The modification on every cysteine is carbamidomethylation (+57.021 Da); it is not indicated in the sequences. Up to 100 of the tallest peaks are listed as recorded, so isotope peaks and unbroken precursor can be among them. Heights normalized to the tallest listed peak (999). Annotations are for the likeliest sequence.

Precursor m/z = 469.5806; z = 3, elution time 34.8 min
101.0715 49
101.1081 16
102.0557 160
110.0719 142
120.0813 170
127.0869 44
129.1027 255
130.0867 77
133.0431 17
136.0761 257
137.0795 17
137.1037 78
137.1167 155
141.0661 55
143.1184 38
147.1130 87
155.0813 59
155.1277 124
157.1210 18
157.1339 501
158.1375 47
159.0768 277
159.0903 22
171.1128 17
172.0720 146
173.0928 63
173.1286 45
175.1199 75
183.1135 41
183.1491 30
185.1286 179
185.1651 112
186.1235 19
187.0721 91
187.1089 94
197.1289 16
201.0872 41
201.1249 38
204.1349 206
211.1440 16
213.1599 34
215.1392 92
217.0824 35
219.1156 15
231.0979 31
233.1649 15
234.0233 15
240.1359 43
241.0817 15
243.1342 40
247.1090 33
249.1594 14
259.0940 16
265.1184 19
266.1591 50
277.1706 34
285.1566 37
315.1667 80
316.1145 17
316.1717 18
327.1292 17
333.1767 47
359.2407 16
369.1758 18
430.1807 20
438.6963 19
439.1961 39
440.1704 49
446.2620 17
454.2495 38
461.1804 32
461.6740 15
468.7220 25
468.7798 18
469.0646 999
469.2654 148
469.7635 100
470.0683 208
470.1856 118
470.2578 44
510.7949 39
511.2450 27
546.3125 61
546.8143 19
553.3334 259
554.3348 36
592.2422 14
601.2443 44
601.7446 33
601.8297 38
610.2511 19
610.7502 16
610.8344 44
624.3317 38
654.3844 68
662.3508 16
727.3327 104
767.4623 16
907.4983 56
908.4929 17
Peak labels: 155.1277: y1 +K[+8.0142] | 907.4983: y7 | 454.2495: y7^2+ | 510.7949: y8^2+ +L | 546.3125: y9^2+ +A | 610.8344: y10^2+ +E | 187.0721: b2 +DA | 316.1145: b3 +E | 137.1167: y1-H2O | 266.1591: y2-H2O | 601.8297: y10-H2O^2+ | 159.0768: a2 | 101.0715: Q immonium | 102.0557: E immonium | 546.8143: y9^2+ isotope
Match: DAEALSQR[+10.0083]LEEK[+8.0142]
How sure: uncertain, 60%
Next best: none found
Measured neutral mass: 1405.720 Da

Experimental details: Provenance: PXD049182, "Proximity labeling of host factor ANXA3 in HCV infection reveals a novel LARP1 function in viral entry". Protein cleavage by trypsin. Fragmentation: HCD; instrument: Q Exactive.